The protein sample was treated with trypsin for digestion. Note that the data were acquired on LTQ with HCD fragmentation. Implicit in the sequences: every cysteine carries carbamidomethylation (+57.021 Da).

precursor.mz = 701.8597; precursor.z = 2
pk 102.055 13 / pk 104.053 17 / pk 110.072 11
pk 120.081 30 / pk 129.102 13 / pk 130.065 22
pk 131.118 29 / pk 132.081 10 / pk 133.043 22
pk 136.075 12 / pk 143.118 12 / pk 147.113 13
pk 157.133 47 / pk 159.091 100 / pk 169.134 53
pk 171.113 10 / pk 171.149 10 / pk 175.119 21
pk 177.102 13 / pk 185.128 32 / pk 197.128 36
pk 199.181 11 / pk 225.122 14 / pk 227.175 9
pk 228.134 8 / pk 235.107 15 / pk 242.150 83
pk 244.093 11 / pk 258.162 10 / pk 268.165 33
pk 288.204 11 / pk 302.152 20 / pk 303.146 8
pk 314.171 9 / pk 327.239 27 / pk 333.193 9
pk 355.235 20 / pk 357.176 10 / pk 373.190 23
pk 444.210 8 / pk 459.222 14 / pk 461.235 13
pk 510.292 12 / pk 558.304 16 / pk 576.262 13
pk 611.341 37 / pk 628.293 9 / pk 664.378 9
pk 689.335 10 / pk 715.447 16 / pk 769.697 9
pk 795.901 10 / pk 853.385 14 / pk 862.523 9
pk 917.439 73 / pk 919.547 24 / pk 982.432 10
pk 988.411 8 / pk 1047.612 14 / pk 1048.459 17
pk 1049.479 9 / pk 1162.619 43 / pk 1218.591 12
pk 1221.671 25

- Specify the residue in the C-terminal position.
  Lysine, K.

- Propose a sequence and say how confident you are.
  AIGLMPMIDQGEK
Est. probability: 99%

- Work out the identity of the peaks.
  immonium E at 102.055, immonium M at 104.053, y1-H2O at 129.102, y1 at 147.113, a2 at 157.133, b2 at 185.128, b3 at 242.150, int(GLM) at 302.152, a4 at 327.239, b4 at 355.235, int(IDQ) at 357.176, y4-NH3 at 444.210, y8++ at 459.222, y4 at 461.235, y5 at 576.262, y8 at 917.439, y11 at 1218.591

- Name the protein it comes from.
  Soluble inorganic pyrophosphatase 5 (PPA5, O82597), residues 126 to 138 (shared; other genes: 7).

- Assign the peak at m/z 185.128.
  The ion b2 gives the peak at m/z 185.128; it corresponds to the first 2 residues (AI), charge 1+.

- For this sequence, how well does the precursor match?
  Error in ppm: +3.7 (calculated m/z 701.8571).

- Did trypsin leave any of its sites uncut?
  No.